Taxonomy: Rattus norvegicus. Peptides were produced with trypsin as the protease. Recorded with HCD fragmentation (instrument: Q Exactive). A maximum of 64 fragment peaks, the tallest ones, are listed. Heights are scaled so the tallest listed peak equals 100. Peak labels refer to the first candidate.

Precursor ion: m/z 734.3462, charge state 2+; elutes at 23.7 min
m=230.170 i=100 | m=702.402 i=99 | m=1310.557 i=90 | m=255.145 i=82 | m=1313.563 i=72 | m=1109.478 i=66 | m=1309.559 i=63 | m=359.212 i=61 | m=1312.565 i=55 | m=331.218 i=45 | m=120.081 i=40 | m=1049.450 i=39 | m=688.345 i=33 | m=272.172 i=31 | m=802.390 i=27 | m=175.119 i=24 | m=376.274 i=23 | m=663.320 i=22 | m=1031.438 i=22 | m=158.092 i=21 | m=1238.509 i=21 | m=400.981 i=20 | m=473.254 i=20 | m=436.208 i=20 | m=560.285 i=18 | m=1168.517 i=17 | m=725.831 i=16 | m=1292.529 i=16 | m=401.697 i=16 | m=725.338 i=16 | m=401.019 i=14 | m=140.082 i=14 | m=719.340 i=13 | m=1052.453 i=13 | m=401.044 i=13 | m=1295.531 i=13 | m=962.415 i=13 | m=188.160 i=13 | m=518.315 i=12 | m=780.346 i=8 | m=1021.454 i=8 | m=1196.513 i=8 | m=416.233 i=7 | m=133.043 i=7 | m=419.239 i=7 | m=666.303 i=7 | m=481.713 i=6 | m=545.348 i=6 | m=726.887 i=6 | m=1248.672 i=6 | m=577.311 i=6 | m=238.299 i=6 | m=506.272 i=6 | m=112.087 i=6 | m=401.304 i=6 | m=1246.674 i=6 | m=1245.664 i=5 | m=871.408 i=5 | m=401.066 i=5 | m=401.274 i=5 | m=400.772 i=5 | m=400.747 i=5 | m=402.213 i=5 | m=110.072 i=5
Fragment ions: y_1 +R at 175.119; y_2 +P at 272.172; y_3 +F at 419.239; y_4 +S at 506.272; y_5 +C[Carbamidomethyl] at 666.303; y_6 +N at 780.346; y_9 +GSQ at 1052.453; y_10 +G at 1109.478; b_1 +[TMT6plex]-E at 359.212; b_2 +G at 416.233; b_3 +G at 473.254; b_4 +S at 560.285; b_5 +Q at 688.345; b_6 +N at 802.390; b_7 +C[Carbamidomethyl] at 962.415; b_8 +S at 1049.450; b_9 +F at 1196.513; y_1-17 at 158.092; y_2-17 at 255.145; y_3-17 at 402.213; b_8-18 at 1031.438; a_1 at 331.218; a_8 at 1021.454; a_9 at 1168.517; p-18^2 at 725.338; p-17^2 at 725.831; imm R-17 at 112.087; imm F at 120.081; imm C(cam) at 133.043; cleaved tag at 230.170
What it could be:
1. [TMT6plex]-EGGSQNC[Carbamidomethyl]SFPR: near certain, 99%
Mods: a TMT 6/10/11-plex tag on the N-terminus and carbamidomethylation on C7; Theoretical neutral mass: 1466.6775 Da; Mass error: +0.2 ppm; Intensity explained: 53%; Bond coverage: 10 of 10; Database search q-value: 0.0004